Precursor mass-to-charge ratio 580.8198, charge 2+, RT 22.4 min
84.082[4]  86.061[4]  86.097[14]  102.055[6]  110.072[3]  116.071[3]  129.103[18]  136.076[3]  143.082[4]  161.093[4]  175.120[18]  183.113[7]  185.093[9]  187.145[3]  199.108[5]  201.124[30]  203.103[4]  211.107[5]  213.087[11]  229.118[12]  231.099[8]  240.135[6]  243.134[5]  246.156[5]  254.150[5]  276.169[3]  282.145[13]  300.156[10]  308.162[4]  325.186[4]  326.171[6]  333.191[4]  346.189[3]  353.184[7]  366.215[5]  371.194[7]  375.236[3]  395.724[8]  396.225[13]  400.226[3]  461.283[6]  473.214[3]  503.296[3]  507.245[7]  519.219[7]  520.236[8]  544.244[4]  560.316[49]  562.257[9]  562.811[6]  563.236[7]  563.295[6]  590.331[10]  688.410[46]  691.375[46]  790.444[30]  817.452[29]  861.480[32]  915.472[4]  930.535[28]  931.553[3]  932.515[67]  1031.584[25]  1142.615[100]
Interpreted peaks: 84.082 = K-NH3 immonium, 86.097 = L/I immonium, 102.055 = a1, 175.120 = y1, 203.103 = a2, 213.087 = b2-H2O, 231.099 = b2, 276.169 = y2, 326.171 = b3-H2O, 375.236 = y3, 400.226 = y7-H2O^2, 503.296 = y4, 560.316 = y5, 688.410 = y6, 817.452 = y7, 930.535 = y8, 1031.584 = y9
Proposed sequence: ETLEKGQVTR - firm, 99%
PTMs: none | Molecular formula: C48H85N15O18 | Mass error: +4.6 ppm | Cleavages seen: 9 of 9 | Protein's organism: Homo sapiens

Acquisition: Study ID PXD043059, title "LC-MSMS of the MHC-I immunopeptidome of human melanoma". The sample material stems from Homo sapiens. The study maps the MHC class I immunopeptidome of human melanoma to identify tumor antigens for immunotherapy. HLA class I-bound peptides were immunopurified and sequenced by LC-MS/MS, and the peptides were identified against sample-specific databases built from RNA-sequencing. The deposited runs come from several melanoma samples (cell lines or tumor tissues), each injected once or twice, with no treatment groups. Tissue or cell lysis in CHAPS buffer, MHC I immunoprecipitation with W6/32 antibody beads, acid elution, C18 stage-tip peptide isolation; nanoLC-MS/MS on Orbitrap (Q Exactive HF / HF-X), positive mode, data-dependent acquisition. Recorded for this sample: extract: MHC class I immunoprecipitated peptides. Undigested sample; no protease applied.